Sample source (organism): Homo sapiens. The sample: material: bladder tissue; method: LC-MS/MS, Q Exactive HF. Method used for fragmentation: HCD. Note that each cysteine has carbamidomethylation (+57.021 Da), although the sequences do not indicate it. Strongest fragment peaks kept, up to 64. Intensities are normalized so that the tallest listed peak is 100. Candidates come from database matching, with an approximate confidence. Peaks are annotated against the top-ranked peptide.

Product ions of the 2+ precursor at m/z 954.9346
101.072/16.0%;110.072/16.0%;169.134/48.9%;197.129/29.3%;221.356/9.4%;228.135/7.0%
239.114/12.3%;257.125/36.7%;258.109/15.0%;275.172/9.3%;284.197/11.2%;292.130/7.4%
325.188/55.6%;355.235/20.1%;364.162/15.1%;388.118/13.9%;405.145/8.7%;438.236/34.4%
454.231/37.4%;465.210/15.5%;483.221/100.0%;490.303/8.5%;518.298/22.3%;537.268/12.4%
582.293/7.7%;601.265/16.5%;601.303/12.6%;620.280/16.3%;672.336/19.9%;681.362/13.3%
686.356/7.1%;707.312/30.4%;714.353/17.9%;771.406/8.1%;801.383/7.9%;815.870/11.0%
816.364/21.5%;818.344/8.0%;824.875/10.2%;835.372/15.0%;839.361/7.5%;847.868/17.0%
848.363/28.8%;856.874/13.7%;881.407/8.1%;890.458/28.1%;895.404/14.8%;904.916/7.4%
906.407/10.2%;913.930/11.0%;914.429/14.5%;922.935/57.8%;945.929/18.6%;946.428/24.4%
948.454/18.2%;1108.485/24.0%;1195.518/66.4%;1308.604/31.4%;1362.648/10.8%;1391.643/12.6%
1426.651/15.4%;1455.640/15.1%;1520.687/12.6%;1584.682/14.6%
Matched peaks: Q immonium = 101.072; H immonium = 110.072; a2 = 169.134; b2 = 197.129; internal VQ = 228.135; y2-H2O = 239.114; y2 = 257.125; internal QE = 258.109; b3 = 325.188; internal HPE = 364.162; internal QEM[Oxidation] = 405.145; b4 = 454.231; y4-H2O = 465.210; y4 = 483.221; b5-CH4SO = 537.268; b5 = 601.265; y5 = 620.280; a6 = 686.356; y6 = 707.312; b6 = 714.353; b7 = 801.383; y7-NH3 = 818.344; y14-CH4SO++ = 824.875; y7 = 835.372; y14-H2O++ = 847.868; y14-NH3++ = 848.363; y14++ = 856.874; b15++ = 895.404; y15++ = 906.407; precursor-CH4SO++ = 922.935; precursor-H2O++ = 945.929; precursor-NH3++ = 946.428; y8 = 948.454; y9 = 1108.485; y10 = 1195.518; y11 = 1308.604; b12-CH4SO = 1362.648; y12-CH4SO = 1391.643; b12 = 1426.651; y12 = 1455.640; y13-CH4SO = 1520.687; y13 = 1584.682
Likeliest peptide: PVQEM[Oxidation]LSCLQSHPEHT (secure)
Mods: oxidation on M5
Formula: C79H125N23O28S2
Calculated mass: 1907.8506 Da
Precursor mass error: +2.1 ppm
Intensity explained: 76%
Protein match: Glycerol-3-phosphate dehydrogenase 1-like protein (GPD1L, Q8N335)
Taxon: Homo sapiens
Order taken from the database: P13-E14